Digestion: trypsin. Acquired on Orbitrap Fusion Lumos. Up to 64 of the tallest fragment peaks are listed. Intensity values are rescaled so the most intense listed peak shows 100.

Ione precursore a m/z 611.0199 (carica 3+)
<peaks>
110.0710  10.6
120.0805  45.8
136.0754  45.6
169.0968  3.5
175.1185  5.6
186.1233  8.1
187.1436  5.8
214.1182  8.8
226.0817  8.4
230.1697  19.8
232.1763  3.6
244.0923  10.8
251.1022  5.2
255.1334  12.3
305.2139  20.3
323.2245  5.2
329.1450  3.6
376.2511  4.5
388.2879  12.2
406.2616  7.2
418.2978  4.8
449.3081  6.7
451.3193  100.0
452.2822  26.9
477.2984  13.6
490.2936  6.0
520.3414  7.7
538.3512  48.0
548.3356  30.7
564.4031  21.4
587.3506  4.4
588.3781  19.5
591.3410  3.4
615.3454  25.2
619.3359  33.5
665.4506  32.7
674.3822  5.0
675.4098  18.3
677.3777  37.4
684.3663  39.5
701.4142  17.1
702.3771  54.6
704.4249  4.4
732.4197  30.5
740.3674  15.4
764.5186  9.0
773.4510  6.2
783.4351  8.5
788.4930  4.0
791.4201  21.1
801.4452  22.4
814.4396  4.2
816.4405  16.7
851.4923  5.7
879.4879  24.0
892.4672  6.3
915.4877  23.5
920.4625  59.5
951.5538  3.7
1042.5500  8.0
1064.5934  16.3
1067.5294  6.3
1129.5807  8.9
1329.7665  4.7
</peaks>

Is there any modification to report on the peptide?
Yes, it is modified: a TMTpro tag on the N-terminus and a TMTpro tag on K11.

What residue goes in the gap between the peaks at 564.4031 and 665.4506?
Observed 101.0475, residue mass 101.0477, matched to threonine (T).

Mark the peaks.
120.0805: imm. F
305.2139: tag ion
406.2616: b1
449.3081: a2
451.3193: y1
477.2984: b2
520.3414: a3
548.3356: b3
564.4031: y2
665.4506: y3
677.3777: b4
764.5186: y4
791.4201: b5
892.4672: a6
920.4625: b6
1067.5294: b7

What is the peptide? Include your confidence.
1) (tmtpro)-TAAENEFVTLK(tmtpro)	99%

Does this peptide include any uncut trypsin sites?
None were missed.

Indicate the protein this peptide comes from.
Keratin, type II cytoskeletal 6A (Krt6a, P50446), residues 250 to 260 (other genes whose proteins hold it: 2).